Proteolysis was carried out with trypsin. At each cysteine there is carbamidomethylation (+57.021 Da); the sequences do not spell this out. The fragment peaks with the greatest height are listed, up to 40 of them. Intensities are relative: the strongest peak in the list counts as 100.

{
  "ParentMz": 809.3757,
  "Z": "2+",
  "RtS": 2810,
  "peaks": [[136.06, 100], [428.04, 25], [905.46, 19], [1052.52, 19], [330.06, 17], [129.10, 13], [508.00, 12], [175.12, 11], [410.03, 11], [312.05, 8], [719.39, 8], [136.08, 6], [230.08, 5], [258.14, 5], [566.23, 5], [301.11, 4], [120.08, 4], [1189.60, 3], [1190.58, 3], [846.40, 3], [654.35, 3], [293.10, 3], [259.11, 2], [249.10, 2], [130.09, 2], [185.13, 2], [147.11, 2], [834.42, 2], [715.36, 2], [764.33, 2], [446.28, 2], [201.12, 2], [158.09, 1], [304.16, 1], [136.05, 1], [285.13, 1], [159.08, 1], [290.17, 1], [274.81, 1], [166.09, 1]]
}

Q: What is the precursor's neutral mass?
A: Result 1616.737 Da; calc: (m/z − 1.00728) × 2.

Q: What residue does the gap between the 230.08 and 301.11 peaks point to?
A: The interval measures 71.03 and matches alanine (A), residue mass 71.04.

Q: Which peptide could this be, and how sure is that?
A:
#1 DGGAQHFADCISAIR, probability 0.99

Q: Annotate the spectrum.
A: imm. F = 120.08, y1-NH3 = 158.09, y1 = 175.12, b3 = 230.08, b4 = 301.11, y4 = 446.28, b6 = 566.23, y6 = 719.39, y7 = 834.42, y8 = 905.46, y9 = 1052.52

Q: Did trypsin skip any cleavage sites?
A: Zero missed sites.

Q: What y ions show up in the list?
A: y1, y4, y6, y7, y8 and y9.